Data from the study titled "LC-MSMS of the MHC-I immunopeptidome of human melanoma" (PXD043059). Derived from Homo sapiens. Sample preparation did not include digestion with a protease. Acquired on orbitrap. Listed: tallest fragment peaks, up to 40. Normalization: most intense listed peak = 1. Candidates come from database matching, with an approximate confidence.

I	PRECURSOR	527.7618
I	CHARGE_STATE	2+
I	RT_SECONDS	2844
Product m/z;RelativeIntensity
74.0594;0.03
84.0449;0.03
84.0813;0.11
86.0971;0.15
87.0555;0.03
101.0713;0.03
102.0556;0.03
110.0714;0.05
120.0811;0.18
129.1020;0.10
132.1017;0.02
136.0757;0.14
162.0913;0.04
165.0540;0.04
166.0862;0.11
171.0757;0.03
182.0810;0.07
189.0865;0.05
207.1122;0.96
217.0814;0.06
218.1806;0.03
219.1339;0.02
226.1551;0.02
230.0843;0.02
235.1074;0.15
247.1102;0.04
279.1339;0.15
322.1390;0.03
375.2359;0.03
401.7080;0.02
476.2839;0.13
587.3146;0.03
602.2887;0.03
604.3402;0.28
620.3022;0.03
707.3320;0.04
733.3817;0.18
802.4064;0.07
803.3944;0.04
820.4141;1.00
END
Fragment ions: y1 (132.1017), y2 (219.1339), y3 (375.2359), y4 (476.2839), y5 (604.3402), y6 (733.3817), y7 (820.4141), b2 (235.1074), b3 (322.1390), y5-17 (587.3146), y7-18 (802.4064), y7-17 (803.3944), y7-18^2 (401.7080), a2 (207.1122), int(SE-28) (189.0865), int(SE) (217.0814), Imm-T (74.0594), Imm-E-18 (84.0449), Imm-L/I (86.0971), Imm-Q (101.0713), Imm-E (102.0556), Imm-F (120.0811)
Likeliest peptide: SFSEQTRSL
Certainty: 0.99
Alternatives: none in contention
Mods: none
Calculated mass: 1053.5091 Da
Precursor error: -0.0 ppm
Bond coverage: 7 of 8
Precursor neutral mass: 1053.509 Da
Order taken from the database: S1-F2